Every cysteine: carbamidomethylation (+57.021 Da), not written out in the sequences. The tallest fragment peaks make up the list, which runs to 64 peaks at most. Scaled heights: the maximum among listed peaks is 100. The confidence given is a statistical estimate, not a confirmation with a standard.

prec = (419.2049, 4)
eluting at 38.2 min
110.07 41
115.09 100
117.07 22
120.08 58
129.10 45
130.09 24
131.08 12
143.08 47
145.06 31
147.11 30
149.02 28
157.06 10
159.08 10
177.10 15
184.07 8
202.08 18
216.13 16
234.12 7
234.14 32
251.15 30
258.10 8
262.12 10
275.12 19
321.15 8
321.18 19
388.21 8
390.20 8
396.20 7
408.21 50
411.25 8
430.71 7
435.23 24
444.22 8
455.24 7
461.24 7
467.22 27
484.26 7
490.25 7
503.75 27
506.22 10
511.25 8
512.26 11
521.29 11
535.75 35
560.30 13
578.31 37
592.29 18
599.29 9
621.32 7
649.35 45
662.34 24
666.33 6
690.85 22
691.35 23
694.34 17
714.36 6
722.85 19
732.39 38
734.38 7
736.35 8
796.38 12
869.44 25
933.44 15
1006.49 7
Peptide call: AASGGFLHHM[Oxidation]AGLSSSK
ID confidence: near certain
Intensity explained: 86%
Cleavages seen: 15 of 16
Protein's organism: Homo sapiens
Precursor neutral mass: 1672.790 Da
What each peak is:
147.11  y_1
234.14  y_2
321.18  y_3
408.21  y_4
521.29  y_5
578.31  y_6
649.35  y_7
796.38  y_8
933.44  y_9
467.22  y_9++
535.75  y_10++
592.29  y_11++
444.22  y_12+++
694.34  y_13++
722.85  y_14++
511.25  y_15+++
143.08  b_2
129.10  y_1-H2O
130.09  y_1-NH3
216.13  y_2-H2O
390.20  y_4-H2O
560.30  y_6-H2O
732.39  y_8-CH4SO
869.44  y_9-CH4SO
435.23  y_9-CH4SO++
503.75  y_10-CH4SO++
662.34  y_13-CH4SO++
690.85  y_14-CH4SO++
430.71  b_9-H2O++
115.09  a_2
117.07  SG-CO internal
131.08  AS-CO internal
145.06  SG internal
159.08  AS internal
184.07  SGG-H2O internal
202.08  SGG internal
251.15  LH internal
262.12  GGF internal
275.12  HH internal
388.21  LHH internal
455.24  GFLH internal
110.07  Imm-H
120.08  Imm-F
691.35  y_14-CH4SO++ isotope

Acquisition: Taxon: Homo sapiens. Fragmentation technique: HCD.